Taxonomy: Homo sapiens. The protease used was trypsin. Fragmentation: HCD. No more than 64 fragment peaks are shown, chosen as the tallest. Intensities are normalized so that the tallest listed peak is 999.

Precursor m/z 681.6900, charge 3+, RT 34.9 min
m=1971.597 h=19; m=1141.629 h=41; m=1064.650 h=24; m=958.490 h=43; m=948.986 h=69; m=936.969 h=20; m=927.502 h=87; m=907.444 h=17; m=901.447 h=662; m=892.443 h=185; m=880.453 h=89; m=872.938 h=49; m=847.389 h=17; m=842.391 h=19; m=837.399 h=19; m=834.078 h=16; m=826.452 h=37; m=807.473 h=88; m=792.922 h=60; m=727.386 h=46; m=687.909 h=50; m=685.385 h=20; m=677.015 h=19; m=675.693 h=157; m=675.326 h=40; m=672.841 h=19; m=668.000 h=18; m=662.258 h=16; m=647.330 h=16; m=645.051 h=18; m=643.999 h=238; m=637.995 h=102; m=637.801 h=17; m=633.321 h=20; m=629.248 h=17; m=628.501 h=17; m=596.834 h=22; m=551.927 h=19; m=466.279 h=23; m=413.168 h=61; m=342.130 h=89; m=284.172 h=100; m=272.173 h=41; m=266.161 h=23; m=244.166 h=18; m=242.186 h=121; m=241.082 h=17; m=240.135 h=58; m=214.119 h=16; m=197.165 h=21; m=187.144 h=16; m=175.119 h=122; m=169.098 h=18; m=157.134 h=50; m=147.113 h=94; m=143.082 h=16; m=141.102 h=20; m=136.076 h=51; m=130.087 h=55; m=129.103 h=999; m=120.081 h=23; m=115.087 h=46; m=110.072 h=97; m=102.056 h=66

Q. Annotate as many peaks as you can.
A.
147.113	y1 +K
284.172	y2 +H
727.386	y6
826.452	y7 +V
927.502	y8 +T
1141.629	y10 +TL
792.922	y14++
872.938	y15++ +C[+57.0215]
901.447	y16++ +G
643.999	y17+++ +K
242.186	b2 +IK
880.453	b16++
948.986	b17++ +H
129.103	y1-H2O
130.087	y1-NH3
266.161	y2-H2O
892.443	y16-H2O++
141.102	b3-H2O++
675.693	precursor-H2O+++
102.056	imm(E)
110.072	imm(H)

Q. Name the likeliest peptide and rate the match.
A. IKGC[+57.0215]TDNLTLTVARSEHK (fairly confident, 90%)